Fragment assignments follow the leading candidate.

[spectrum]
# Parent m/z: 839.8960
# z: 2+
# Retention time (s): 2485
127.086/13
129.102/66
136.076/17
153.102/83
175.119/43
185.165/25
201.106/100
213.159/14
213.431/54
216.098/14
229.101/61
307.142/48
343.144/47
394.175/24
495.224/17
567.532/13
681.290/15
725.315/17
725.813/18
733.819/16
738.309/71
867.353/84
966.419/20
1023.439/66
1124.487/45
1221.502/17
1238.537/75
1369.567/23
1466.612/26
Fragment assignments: 201.106 int PM-CO, 867.353 y8, 1238.537 y12, 738.309 y7, 129.102 y1-H2O, 1023.439 y10, 229.101 int PM, 307.142 y2, 343.144 int PMN, 1124.487 y11, 1466.612 y14, 185.165 a2, 394.175 y3, 1369.567 y13, 966.419 y9, 1221.502 y12-NH3, 495.224 y4, 733.819 y14++, 681.290 y6, 213.159 b2, 216.098 int NT
Peptide call: VLPMNTGVEGGETSC[Carbamidomethyl]K
Probability: 0.99
PTMs: carbamidomethylation on C15
Calculated mass: 1677.7702 Da
Error: +4.3 ppm
Bond coverage: 12 of 15
Residues whose order the peaks leave open: V1-L2, G11-E12, C15-K16

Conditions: Sampled organism(s): Dreissena polymorpha. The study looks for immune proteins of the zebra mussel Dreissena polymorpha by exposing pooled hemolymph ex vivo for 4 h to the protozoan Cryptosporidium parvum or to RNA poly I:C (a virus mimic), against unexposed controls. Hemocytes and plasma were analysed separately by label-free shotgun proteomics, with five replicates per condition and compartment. Enzymatic digestion was performed using trypsin. The instrument in this experiment was Q Exactive HF.